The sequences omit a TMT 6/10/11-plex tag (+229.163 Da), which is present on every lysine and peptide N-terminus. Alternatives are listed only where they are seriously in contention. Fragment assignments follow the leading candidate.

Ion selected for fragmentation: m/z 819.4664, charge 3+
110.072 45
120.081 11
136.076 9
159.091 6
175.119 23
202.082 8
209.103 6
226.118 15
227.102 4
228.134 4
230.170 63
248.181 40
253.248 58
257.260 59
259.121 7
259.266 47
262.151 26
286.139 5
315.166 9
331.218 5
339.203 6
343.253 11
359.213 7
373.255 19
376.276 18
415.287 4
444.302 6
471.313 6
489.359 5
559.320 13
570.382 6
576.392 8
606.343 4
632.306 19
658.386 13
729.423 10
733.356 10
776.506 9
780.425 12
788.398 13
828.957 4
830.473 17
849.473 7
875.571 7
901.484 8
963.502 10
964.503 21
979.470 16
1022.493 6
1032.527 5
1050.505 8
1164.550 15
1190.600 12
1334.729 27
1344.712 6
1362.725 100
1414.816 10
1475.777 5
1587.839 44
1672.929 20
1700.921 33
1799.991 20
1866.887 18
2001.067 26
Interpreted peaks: 376.276 (y1+ +K); 489.359 (y2+ +L); 576.392 (y3+ +S); 776.506 (y5+ +SL); 875.571 (y6+ +V); 606.343 (b3+ +QTF); 963.502 (b6+ +LED); 110.072 (H immonium); 120.081 (F immonium); 230.170 (tag ion)
Proposed sequence: QTFLEDPELAHAVSLSLK (strong)
Elemental formula: C106[13C]8H184N24[15N]2O33; Calculated mass: 2455.3728 Da; Precursor mass error: +1.9 ppm; Matched intensity: 16%; Backbone bonds with an ion: 7 of 17; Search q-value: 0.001; From protein: UBX domain-containing protein (KIW84_042067, A0A9D5AS47); Precursor neutral mass: 2455.377 Da; Residues the ladder does not order: Q1-F3, L4-D6, P7-A12, S14-L15

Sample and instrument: The sample material stems from Lathyrus oleraceus subsp. oleraceus. Recorded for this sample: material: seed protein isolate. The proteins were cleaved with trypsin. Mass spectrometer used: Q Exactive.